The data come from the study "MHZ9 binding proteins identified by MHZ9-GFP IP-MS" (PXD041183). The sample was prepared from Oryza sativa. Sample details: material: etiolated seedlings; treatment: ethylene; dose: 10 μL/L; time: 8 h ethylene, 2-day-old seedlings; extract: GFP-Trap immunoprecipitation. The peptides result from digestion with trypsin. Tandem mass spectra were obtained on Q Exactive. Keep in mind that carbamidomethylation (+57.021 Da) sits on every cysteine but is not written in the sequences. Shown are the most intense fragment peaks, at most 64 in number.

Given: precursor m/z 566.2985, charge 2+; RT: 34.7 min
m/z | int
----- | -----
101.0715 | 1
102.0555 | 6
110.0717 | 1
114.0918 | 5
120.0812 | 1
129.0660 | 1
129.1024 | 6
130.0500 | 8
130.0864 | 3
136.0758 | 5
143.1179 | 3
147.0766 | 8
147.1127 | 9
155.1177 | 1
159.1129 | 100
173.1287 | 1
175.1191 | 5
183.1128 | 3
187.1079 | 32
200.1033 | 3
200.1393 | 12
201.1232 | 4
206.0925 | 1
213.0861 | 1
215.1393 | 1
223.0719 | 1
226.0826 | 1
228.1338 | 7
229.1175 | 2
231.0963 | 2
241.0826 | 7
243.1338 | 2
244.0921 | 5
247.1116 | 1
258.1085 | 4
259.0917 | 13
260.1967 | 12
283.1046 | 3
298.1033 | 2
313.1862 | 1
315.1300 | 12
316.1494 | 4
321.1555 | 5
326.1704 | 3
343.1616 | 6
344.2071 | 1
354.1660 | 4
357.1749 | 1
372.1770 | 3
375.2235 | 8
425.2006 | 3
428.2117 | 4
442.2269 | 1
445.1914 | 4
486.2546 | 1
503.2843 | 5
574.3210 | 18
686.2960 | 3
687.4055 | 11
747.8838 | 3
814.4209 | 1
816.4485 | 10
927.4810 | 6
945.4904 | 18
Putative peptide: SVEEIAQDIK [confident, 99%]
Formula: C48H82N12O19
Error: +0.5 ppm
Intensity explained: 76%
Bonds covered: 8 of 9
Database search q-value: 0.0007
Order not fixed by the main ion series: S1-V2
Interpreted peaks:
101.0715 immonium Q
102.0555 immonium E
129.1024 y1-H2O
130.0864 y1-NH3
147.1127 y1
159.1129 a2
187.1079 b2
200.1033 AQ internal
201.1232 VE-CO internal
215.1393 EI-CO internal
229.1175 VE internal
231.0963 EE-CO internal
241.0826 EE-H2O internal
243.1338 EI internal
244.0921 QD internal
259.0917 EE internal
260.1967 y2
313.1862 IAQ internal
315.1300 AQD internal
316.1494 b3
344.2071 y6++
354.1660 EEI-H2O internal
357.1749 QDI internal
372.1770 EEI internal
375.2235 y3
428.2117 IAQD internal
442.2269 EIAQ internal
445.1914 b4
486.2546 y4-NH3
503.2843 y4
574.3210 y5
687.4055 y6
816.4485 y7
927.4810 y8-H2O
945.4904 y8